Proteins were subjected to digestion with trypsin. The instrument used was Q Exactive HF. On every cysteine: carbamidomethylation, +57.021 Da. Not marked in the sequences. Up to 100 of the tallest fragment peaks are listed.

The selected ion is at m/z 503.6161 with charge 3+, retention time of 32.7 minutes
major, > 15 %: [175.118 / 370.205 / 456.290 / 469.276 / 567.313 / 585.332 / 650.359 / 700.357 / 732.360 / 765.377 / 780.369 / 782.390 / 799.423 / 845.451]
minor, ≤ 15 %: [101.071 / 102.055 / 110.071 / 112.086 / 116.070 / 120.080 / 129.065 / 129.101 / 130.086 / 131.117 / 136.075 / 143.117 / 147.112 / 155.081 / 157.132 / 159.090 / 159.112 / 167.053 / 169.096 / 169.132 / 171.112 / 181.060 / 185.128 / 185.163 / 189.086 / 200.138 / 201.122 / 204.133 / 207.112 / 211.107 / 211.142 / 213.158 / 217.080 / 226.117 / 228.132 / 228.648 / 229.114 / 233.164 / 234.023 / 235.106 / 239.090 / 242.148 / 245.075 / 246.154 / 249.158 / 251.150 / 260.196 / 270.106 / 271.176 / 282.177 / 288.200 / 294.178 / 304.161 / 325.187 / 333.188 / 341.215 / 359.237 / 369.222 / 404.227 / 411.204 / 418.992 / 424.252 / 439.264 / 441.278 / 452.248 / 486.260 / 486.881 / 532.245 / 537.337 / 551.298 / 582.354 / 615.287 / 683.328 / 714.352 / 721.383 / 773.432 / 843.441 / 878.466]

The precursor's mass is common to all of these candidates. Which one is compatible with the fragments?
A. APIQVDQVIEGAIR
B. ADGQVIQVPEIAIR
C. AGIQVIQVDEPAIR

Choice C, AGIQVIQVDEPAIR.

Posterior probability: 0.99
Annotated peaks: 101.071 a2, 102.055 Imm-E, 112.086 Imm-R-NH3, 129.065 b2, 143.117 int GI-CO, 157.132 int AI-CO, 169.096 int PA, 171.112 int GI, 175.118 y1, 185.128 int AI, 185.163 int VI-CO, 200.138 int QV-CO, 213.158 int VI, 217.080 int DE-CO, 228.132 int QV, 228.648 y4++, 242.148 b3, 245.075 int DE, 271.176 y2-NH3, 282.177 int PAI, 288.200 y2, 341.215 int IQV, 359.237 y3, 370.205 b4, 439.264 y4-NH3, 441.278 a5, 452.248 b5-NH3, 456.290 y4, 469.276 b5, 582.354 b6, 585.332 y5, 683.328 y6-NH3, 700.357 y6, 799.423 y7